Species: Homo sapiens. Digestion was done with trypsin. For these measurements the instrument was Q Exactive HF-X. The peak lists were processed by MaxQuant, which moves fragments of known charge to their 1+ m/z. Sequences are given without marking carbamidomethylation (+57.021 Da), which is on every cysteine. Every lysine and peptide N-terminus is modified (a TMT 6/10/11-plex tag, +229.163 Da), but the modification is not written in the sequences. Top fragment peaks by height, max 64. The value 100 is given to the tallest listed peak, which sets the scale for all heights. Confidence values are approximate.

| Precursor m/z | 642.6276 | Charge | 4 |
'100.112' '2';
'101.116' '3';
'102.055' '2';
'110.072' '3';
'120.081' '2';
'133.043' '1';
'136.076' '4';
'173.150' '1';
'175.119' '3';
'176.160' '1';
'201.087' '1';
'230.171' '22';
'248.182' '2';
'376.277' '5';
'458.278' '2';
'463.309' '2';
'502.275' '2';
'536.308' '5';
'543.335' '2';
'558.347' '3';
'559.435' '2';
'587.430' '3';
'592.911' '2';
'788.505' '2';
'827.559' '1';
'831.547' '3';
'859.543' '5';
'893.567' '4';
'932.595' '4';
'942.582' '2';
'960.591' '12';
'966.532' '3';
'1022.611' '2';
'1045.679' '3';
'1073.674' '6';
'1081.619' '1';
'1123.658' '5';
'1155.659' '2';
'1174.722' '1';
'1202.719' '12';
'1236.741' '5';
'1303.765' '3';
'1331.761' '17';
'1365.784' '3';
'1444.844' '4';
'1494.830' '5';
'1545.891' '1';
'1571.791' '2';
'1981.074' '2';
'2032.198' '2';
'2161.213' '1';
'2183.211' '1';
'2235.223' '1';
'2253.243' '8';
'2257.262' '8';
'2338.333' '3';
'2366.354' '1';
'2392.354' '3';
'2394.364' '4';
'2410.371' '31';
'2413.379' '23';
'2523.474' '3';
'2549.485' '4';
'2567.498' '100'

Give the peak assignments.
2567.498: parent; 230.171: intact tag; 1331.761: b(9); 960.591: b(6); 1202.719: b(8); 1073.674: b(7); 376.277: y(1); 1123.658: y(5); 536.308: y(2); 1494.830: y(8); 859.543: b(5); 1236.741: y(6); 893.567: y(3); 1444.844: b(10); 932.595: a(6); 831.547: a(5); 1365.784: y(7); 1045.679: a(7); 587.430: b(1); 1303.765: a(9); 559.435: a(1); 788.505: b(4); 1022.611: y(4); 942.582: b(6)-18; 1981.074: y(14); 102.055: imm(E); 2032.198: b(13); 1545.891: b(11); 133.043: imm(C(cam)); 1174.722: a(8)

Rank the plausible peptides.
KSGGATIEELTEKCK, probability 99%

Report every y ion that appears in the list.
y1, y2, y3, y4, y5, y6, y7, y8 and y14.

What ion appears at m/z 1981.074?
The ion y(14) accounts for m/z 1981.074: the last 14 residues (SGGATIEELTEKCK), charge 1+.